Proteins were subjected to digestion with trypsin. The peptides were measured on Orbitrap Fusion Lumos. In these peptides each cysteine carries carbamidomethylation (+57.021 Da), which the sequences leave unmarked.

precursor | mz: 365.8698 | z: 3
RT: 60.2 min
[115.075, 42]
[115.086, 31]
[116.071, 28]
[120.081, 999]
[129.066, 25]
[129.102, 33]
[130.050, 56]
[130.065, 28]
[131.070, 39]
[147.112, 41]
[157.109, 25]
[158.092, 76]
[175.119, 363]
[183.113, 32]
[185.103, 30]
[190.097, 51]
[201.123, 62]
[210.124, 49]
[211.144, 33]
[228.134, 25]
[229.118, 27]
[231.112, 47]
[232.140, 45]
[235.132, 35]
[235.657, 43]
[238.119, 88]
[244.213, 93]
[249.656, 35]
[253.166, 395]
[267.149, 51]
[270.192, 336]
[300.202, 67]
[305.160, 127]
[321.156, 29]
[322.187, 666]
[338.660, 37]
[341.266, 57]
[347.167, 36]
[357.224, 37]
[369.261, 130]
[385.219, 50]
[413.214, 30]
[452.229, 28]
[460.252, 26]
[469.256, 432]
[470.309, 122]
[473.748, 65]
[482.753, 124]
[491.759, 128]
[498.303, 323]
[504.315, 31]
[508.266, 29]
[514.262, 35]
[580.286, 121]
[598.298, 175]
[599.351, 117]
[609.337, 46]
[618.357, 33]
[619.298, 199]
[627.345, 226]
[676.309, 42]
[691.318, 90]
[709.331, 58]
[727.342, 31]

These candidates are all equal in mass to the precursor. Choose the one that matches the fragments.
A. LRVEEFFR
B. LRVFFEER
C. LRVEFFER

A

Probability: 99%
Interpreted peaks: 120.081 is imm. F; 157.109 is y1-H2O; 158.092 is y1-NH3; 175.119 is y1; 201.123 is int. VE-CO; 229.118 is int. VE; 235.132 is y3^2+; 249.656 is b4^2+; 253.166 is b2-NH3; 270.192 is b2; 305.160 is y2-NH3; 322.187 is y2; 341.266 is a3; 369.261 is b3; 385.219 is int. RVE; 452.229 is y3-NH3; 469.256 is y3; 470.309 is a4; 482.753 is y7-H2O^2+; 491.759 is y7^2+; 498.303 is b4; 514.262 is int. RVEE; 580.286 is y4-H2O; 598.298 is y4; 599.351 is a5; 609.337 is b5-H2O; 627.345 is b5; 709.331 is y5-H2O; 727.342 is y5